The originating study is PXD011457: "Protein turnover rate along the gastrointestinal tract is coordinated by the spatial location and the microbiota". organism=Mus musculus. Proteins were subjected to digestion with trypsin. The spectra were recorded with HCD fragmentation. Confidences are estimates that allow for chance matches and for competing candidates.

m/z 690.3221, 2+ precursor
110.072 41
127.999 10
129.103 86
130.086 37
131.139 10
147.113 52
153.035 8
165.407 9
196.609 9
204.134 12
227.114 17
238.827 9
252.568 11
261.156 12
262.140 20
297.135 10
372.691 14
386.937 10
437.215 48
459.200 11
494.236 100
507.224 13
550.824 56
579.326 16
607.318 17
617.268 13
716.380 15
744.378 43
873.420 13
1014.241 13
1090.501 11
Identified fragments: 147.113 (y1) | 262.140 (y2) | 507.224 (y4) | 494.236 (b4) | 607.318 (b5) | 744.378 (b6) | 372.691 (b6^2) | 873.420 (b7) | 437.215 (b7^2) | 617.268 (b10^2) | 129.103 (y1-H2O) | 130.086 (y1-NH3) | 227.114 (b2-NH3) | 579.326 (a5) | 716.380 (a6) | 110.072 (imm. H)
Peptide call: SRYSLHENMDK
Est. probability: 99%
Chemical formula: C57H90N18O20S | Monoisotopic mass: 1378.6299 Da | Error: -0.2 ppm | From protein: Monoacylglycerol lipase ABHD6 (Abhd6, Q8R2Y0) | Location: 255-265 | Species: Mus musculus | Order not fixed by the main ion series: S1-S4, N8-M9